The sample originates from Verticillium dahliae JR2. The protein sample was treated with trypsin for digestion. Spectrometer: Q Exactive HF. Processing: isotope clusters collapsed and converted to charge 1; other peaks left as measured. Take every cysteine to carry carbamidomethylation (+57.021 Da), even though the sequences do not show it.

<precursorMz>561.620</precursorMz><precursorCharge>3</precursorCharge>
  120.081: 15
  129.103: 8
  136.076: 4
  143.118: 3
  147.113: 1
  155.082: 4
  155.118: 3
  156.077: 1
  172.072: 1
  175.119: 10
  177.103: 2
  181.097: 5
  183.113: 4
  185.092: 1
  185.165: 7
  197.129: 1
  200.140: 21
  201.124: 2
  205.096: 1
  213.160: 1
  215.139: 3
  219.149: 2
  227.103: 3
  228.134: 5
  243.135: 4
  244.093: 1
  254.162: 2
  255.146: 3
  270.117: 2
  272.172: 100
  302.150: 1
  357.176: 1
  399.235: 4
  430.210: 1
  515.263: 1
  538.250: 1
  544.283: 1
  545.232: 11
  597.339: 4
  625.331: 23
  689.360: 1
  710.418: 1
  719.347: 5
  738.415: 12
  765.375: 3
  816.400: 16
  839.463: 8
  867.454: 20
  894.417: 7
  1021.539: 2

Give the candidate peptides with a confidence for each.
LERPEIEPGFQDPR
Probability correct: 0.99

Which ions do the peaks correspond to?
y1	175.119
y2	272.172
y6	719.347
y7	816.400
b2	243.135
b3	399.235
b5	625.331
b6	738.415
b7	867.454
b9	1021.539
y2-H2O	254.162
y2-NH3	255.146
a2	215.139
a5	597.339
a6	710.418
a7	839.463
internal PG	155.082
internal GF-CO	177.103
internal GF	205.096
internal PE	227.103
internal QD	244.093
internal PGF	302.150
internal PGFQ	430.210
internal PGFQD	545.232
F immonium	120.081

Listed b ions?
b2, b3, b5, b6, b7 and b9.

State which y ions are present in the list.
y1, y2, y6 and y7.